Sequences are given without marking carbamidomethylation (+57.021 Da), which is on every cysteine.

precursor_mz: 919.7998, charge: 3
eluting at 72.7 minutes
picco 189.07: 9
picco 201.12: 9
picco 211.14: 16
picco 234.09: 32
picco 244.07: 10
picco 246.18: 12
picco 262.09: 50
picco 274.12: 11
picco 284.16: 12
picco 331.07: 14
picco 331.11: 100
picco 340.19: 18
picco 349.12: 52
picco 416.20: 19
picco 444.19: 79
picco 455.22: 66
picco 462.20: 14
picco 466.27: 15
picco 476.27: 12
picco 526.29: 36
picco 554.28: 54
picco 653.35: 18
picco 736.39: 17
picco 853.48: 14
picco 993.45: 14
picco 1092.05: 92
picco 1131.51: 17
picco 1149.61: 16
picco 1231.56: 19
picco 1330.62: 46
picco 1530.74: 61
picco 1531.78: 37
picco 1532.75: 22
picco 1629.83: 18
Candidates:
- CTSLLPLEDVVTVVTHEDCITEVK - 90%
Modifications: only the fixed ones | Molecular formula: C118H197N29O42S2 | Error: +5.9 ppm | Matched intensity: 78% | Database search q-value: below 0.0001 | Protein match: Inositol 1,4,5-trisphosphate-gated calcium channel ITPR3 (Itpr3, P70227) | Protein positions: 1387-1410 | Measured neutral mass: 2756.378 Da | Order not shown by the fragments: C1-T2, P6-V10, T12-V13, T15-H16, E17-I20, T21-E22, V23-K24
Marked peaks:
int SL: 201.12
int LP: 211.14
a2: 234.09
b2-H2O: 244.07
y2: 246.18
b2: 262.09
int CI: 274.12
b3-H2O: 331.11
int PLE: 340.19
b3: 349.12
b4-H2O: 444.19
int PLED: 455.22
b4: 462.20
y4: 476.27
int PLEDV: 554.28
int PLEDVV: 653.35
y8: 993.45
y19++: 1092.05
y10: 1231.56
y11: 1330.62
y13: 1530.74
y14: 1629.83

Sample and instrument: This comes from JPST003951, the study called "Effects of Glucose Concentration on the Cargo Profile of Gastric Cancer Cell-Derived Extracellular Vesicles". This sample is of Mus musculus origin. Experimental condition: strain: GAN-KP gastric cancer cells; material: extracellular vesicles from conditioned medium. Proteins were cut into peptides with trypsin. Note that the instrument was Q Exactive.